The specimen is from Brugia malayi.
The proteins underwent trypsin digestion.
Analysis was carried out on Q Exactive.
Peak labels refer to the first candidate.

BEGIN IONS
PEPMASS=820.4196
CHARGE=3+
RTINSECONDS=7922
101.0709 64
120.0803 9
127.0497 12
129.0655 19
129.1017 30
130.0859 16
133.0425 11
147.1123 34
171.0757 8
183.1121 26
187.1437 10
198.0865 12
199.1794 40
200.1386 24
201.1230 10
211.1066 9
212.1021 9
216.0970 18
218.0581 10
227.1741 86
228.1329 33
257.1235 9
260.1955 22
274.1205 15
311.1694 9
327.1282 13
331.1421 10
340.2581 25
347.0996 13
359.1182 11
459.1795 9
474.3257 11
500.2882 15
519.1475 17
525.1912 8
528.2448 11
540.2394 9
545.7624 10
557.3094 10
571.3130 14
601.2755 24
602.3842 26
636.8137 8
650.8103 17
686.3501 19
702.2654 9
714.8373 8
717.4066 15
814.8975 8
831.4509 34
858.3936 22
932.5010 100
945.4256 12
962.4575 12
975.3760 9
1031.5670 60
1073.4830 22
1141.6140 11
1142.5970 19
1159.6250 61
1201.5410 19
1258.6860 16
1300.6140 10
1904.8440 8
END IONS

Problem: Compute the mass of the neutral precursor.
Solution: 2458.237 Da = 3 × (m/z − 1.00728).

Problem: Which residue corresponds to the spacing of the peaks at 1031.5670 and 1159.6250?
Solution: Spacing 128.0580 -> glutamine (Q), residue mass 128.0586.

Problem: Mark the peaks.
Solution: y9 932.5010 | b2 227.1741 | imm. Q 101.0709 | y11 1159.6250 | y10 1031.5670 | a2 199.1794 | y8 831.4509 | y1 147.1123 | int. QV 228.1329 | y1-H2O 129.1017 | y6 602.3842 | int. VT-H2O 183.1121 | b3 340.2581 | int. QV-CO 200.1386 | b8 858.3936 | b10 1073.4830 | y2 260.1955 | y11-NH3 1142.5970 | int. GA 129.0655 | b6 686.3501 | b11 1201.5410 | int. SQ 216.0970 | y1-NH3 130.0859 | y12 1258.6860 | b4 500.2882 | int. LC(cam) 274.1205 | y7 717.4066 | y11-H2O++ 571.3130 | int. C(cam)GE 347.0996 | int. SQ-H2O 198.0865 | b9 945.4256 | y11-H2O 1141.6140 | int. GEGD 359.1182 | imm. C(cam) 133.0425 | y4 474.3257 | int. LC(cam)G 331.1421 | y3++ 187.1437 | b5 557.3094 | b12 1300.6140 | int. VT 201.1230 | int. C(cam)G 218.0581 | int. QQ 257.1235 | int. DSQQ 459.1795

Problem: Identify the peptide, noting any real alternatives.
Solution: ILLC(cam)GEGDSQQVQVTNDGATILK [confident, 99%]

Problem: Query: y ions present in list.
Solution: y1, y2, y3, y4, y6, y7, y8, y9, y10, y11 and y12.

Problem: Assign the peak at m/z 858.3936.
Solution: For m/z 858.3936, the assignment is b8: the first 8 residues (ILLCGEGD), charge 1+.

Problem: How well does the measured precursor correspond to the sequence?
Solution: The calculated m/z is 820.4197, so the error is -0.2 ppm.

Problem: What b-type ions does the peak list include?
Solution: b2, b3, b4, b5, b6, b8, b9, b10, b11 and b12.